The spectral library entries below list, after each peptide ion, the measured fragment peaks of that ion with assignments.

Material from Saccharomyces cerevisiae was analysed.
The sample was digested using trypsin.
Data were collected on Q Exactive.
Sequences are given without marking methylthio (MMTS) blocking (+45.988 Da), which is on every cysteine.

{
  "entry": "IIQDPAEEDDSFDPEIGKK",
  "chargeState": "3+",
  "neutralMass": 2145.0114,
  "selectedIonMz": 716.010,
  "ms2": [[169.096, 10.3, "int. PA"], [169.133, 5.5], [175.118, 10.9], [183.148, 7.7], [186.123, 8.1, "int. GK"], [198.086, 4.8], [199.180, 79.5, "a2"], [211.143, 6.4], [212.102, 13.4], [213.086, 4.7, "int. DP"], [226.081, 6.1], [227.065, 7.6], [227.101, 6.4, "int. PE"], [227.174, 18.8, "b2"], [244.091, 14.3, "int. QD"], [284.123, 6.0, "int. DPA"], [287.133, 3.0], [298.139, 18.7, "int. PAE"], [304.160, 7.7], [324.116, 10.6], [332.228, 19.1, "y3"], [336.708, 5.2], [355.233, 6.3, "b3"], [357.176, 5.2, "int. IQD"], [359.170, 8.3], [395.154, 8.4], [427.181, 7.5, "int. PAEE"], [444.257, 5.9], [445.313, 13.0, "y4"], [493.252, 6.1], [524.197, 6.1], [525.300, 7.3, "int. PEIGK"], [530.253, 11.9], [542.210, 9.9, "int. PAEED"], [617.288, 28.1, "y11-NH3++"], [657.233, 7.9, "int. PAEEDD"], [659.304, 15.8], [671.406, 100.0, "y6"], [707.321, 4.6], [786.427, 13.0, "y7"], [838.882, 19.6, "y15++"], [839.385, 22.6, "y15++ iso1"], [845.397, 14.2], [862.396, 7.7], [896.398, 5.5, "y16++"], [933.500, 5.9, "y8"], [951.419, 5.4, "y17-H2O++"], [951.918, 8.3, "y17-NH3++"], [959.441, 22.3], [963.439, 10.2], [985.500, 13.1], [1006.354, 16.0], [1020.537, 14.6, "y9"], [1032.485, 6.3], [1106.510, 16.5], [1135.567, 10.2, "y10"], [1220.553, 16.2], [1231.451, 5.1], [1232.464, 5.7], [1250.588, 13.7, "y11"], [1379.631, 11.5, "y12"], [1508.673, 6.7, "y13"], [1580.691, 4.9], [1676.771, 5.2, "y15"]]
}
Estimated confidence: almost certain, 99%

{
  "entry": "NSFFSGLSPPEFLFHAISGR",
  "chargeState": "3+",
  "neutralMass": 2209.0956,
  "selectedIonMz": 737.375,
  "ms2": [[157.097, 10.7, "int. SP-CO"], [173.128, 10.6], [174.087, 13.6, "a2"], [183.149, 8.8], [185.092, 10.3, "int. SP"], [187.144, 10.2], [202.081, 28.6, "b2"], [207.112, 10.4, "int. SF-CO"], [215.139, 12.2], [235.106, 9.3, "int. SF"], [243.133, 11.3], [258.145, 7.4, "int. SGL"], [267.148, 7.7], [276.167, 14.3], [319.171, 7.9, "y3"], [324.151, 7.5], [327.166, 9.7], [331.139, 13.1, "b3-H2O"], [349.150, 62.3, "b3"], [503.290, 26.0, "y5"], [637.336, 10.5, "y11++"], [637.836, 12.1, "y11++ iso1"], [640.351, 34.8, "y6"], [685.858, 98.7, "y12++"], [686.362, 100.0, "y12++ iso1"], [705.307, 8.2], [729.379, 15.7, "y13++"], [787.421, 45.0, "y7"], [804.362, 8.1], [900.510, 12.0, "y8"], [975.436, 12.5], [1047.578, 12.5, "y9"], [1273.669, 58.0, "y11"], [1370.704, 45.2, "y12"]]
}
Estimated confidence: almost certain, 99%